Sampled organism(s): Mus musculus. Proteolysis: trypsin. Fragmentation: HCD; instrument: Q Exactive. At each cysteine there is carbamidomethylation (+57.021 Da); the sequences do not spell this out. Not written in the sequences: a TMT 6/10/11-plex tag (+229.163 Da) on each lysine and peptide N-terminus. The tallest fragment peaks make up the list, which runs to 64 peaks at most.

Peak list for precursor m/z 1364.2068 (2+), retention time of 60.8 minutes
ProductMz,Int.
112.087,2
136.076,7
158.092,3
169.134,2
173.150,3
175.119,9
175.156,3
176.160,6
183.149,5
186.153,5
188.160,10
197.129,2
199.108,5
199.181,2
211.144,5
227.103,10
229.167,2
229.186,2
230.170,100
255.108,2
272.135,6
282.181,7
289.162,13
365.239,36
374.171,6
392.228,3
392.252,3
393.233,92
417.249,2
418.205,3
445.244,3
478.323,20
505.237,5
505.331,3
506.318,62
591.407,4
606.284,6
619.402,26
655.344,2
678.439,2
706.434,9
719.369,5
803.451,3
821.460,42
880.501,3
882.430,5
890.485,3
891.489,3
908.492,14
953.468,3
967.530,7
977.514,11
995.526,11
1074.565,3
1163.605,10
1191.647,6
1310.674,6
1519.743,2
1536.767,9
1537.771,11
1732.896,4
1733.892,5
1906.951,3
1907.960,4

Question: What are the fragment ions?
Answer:
imm(R-17)	112.087
imm(Y)	136.076
y1-17	158.092
internal PV-28	169.134
y1	175.119
internal PL-28	183.149
internal PV	197.129
internal PE-28	199.108
internal PL	211.144
internal PE	227.103
tag ion	230.170
y2-17	272.135
internal PLA	282.181
y2	289.162
a1	365.239
internal PEF	374.171
b1	393.233
y3	418.205
internal PLAY	445.244
a2	478.323
y4	505.237
b2	506.318
a3	591.407
y5	606.284
b3	619.402
internal PEFPLA	655.344
a4	678.439
b4	706.434
y6	719.369
b5-18	803.451
b5	821.460
a6	880.501
y7	882.430
b6-18	890.485
b6-18 13C	891.489
b6	908.492
y8	953.468
a7	967.530
b7-18	977.514
b7	995.526
b8-18	1074.565
y10	1163.605
b9	1191.647
y11	1310.674
y13-17	1519.743
y13	1536.767
y13 13C	1537.771
y15	1732.896
y15 13C	1733.892
y17	1906.951
y17 13C	1907.960

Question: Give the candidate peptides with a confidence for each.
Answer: YILSDSSPVPEFPLAYLTSENR
Match confidence: 0.99

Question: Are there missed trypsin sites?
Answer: The peptide contains none.

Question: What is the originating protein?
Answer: Carnitine O-palmitoyltransferase 2, mitochondrial (Cpt2, P52825), residues 275 to 296.